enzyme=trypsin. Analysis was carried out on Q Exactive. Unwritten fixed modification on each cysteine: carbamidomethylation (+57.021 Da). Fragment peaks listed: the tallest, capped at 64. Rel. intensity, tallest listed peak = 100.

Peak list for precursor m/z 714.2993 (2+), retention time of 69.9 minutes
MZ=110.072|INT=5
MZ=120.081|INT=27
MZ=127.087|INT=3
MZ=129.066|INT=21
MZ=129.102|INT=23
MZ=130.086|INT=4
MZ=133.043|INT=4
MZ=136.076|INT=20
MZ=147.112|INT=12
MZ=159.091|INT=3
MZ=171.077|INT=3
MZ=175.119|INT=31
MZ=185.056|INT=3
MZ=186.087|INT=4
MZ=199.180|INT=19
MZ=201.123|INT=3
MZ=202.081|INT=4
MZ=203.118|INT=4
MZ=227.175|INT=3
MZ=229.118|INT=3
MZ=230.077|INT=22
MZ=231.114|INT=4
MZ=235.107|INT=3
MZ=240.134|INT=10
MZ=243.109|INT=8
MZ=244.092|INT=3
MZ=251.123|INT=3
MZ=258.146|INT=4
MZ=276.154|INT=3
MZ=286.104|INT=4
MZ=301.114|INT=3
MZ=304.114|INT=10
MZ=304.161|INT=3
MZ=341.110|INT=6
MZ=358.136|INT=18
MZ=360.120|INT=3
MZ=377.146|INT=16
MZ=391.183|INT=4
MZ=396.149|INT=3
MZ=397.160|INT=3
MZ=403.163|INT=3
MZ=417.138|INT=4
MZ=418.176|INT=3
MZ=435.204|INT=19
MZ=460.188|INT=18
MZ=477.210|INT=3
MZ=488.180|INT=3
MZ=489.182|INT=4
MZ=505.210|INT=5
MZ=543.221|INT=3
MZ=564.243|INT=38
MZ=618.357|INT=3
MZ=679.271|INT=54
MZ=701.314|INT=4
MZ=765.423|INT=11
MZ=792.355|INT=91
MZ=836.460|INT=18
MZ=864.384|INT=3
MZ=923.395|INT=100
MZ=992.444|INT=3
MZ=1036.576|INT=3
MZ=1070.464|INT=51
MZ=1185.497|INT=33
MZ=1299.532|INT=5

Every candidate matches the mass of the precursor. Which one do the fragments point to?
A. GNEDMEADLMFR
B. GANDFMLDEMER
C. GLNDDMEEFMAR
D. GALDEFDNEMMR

Best fit: B
Matching the b and y ions to the spectrum gives 3 for A, 13 for B, 1 for C and 3 for D.

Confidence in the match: very high, 99%
Annotation: 923.395 (y7), 792.355 (y6), 679.271 (y5), 1070.464 (y8), 564.243 (y4), 1185.497 (y9), 175.119 (y1), 120.081 (immonium F), 230.077 (int. ND), 129.066 (b2), 435.204 (y3), 358.136 (b4), 377.146 (int. NDF), 243.109 (b3), 341.110 (b4-NH3), 1299.532 (y10), 202.081 (int. ND-CO), 186.087 (int. AN), 418.176 (y3-NH3), 488.180 (b5-NH3), 229.118 (int. LD), 201.123 (int. LD-CO), 304.161 (y2), 301.114 (int. AND)
Likely interfering peptide: ETCSIAFSISGVR (2+, m/z 713.85): 618.357 (y6), 765.423 (y7), 836.460 (y8), 1036.576 (y10)